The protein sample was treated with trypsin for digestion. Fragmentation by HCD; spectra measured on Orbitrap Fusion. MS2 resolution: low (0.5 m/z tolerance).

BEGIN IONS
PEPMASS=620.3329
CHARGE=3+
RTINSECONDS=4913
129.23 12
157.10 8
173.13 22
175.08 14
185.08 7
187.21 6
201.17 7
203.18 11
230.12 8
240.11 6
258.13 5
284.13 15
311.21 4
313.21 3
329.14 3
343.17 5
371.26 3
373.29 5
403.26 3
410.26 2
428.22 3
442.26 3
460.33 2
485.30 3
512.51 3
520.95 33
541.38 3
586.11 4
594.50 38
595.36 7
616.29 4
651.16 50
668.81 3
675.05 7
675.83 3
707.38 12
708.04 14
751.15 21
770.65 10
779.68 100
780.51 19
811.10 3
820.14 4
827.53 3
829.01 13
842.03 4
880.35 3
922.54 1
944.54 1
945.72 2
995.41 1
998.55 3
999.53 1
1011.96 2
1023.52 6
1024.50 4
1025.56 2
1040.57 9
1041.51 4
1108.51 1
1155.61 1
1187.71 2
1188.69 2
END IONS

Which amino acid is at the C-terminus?
Arginine [R].

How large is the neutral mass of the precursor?
Computed: 1857.977 Da. Method: (m/z − 1.00728) × 3.

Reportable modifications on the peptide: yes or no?
Nope.

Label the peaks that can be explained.
175.08 = y1+ +R, 403.26 = y3+ +PM, 616.29 = y5+ +GR, 373.29 = y6++ +E, 1040.57 = y9+ +PVV, 520.95 = y9++, 1187.71 = y10+ +F, 594.50 = y10++, 707.38 = y12++ +LL, 751.15 = y13++ +S, 779.68 = y14++ +G, 829.01 = y15++ +V, 203.18 = b2+ +DS, 410.26 = b8++, 157.10 = y1-H2O+, 1023.52 = y9-NH3+, 770.65 = y14-H2O++, 185.08 = b2-H2O+, 284.13 = b3-H2O+, 428.22 = b5-H2O+, 651.16 = y11++ or b13++, 1024.50 = y9-NH3+ isotope, 1041.51 = y9+ isotope

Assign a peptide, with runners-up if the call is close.
DSVGSLLFPVVEGRPMR
Certainty: 98%

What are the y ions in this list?
y1, y3, y5, y6, y9, y10, y12, y13, y14 and y15.

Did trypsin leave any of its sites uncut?
Zero.

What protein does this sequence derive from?
GPI ethanolamine phosphate transferase 2, catalytic subunit (PIGG, Q5H8A4), residues 329 to 345.